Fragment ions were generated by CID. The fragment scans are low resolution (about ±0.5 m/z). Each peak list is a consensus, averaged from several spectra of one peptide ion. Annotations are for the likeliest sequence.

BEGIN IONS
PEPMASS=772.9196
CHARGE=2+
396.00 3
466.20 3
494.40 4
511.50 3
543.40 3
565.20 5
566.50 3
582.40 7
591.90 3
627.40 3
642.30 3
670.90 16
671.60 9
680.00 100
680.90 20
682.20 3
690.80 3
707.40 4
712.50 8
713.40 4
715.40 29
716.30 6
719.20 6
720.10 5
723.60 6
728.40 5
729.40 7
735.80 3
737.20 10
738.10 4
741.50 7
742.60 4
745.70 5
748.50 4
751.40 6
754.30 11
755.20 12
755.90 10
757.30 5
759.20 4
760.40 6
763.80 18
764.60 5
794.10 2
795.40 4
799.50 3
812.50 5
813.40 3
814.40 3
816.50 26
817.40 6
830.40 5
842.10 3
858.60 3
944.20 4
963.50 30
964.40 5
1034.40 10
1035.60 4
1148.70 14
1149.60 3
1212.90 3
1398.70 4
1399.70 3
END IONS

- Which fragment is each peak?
  715.40 y7; 816.50 y8 +T; 963.50 y9 +F; 1034.40 y10 +A; 1148.70 y11 +N; 680.00 y13^2 +PI; 582.40 b6; 729.40 b7 +F; 830.40 b8 +T; 1398.70 b14; 799.50 y8-17; 670.90 y13-18^2; 494.40 b5-17; 712.50 b7-17; 812.50 b8-18; 763.80 precursor-18^2; 713.40 b7-17+i; 716.30 y7+i; 817.40 y8+i; 964.40 y9+i; 1035.60 y10+i; 1149.60 y11+i; 1399.70 b14+i

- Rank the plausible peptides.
  VSPINAFTPTGDVVK
Confidence in the match: firm, 99%

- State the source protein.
  Leptomycin B resistance protein pmd1 (pmd1, P36619), residues 400 to 414.